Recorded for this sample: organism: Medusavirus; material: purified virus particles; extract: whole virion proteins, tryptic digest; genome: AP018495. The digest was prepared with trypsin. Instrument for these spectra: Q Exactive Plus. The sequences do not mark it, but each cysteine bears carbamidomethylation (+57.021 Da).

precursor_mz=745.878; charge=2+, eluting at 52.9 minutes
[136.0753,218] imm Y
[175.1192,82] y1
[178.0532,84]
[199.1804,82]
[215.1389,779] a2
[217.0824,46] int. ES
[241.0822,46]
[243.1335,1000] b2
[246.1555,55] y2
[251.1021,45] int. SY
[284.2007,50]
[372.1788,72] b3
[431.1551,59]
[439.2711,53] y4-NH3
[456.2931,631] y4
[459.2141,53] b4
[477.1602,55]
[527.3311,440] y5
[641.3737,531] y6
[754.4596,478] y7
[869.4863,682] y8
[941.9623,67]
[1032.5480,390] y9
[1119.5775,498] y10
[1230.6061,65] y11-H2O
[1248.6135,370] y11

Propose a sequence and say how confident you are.
LEESYDLNAPLAR, almost certain, 99%

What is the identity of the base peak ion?
At m/z 243.1335: b2, corresponding to the first 2 residues (LE), charge 1+.

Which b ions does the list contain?
b2, b3 and b4.

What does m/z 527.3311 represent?
You are looking at y5 at m/z 527.3311, which corresponds to the last 5 residues (APLAR), charge 1+.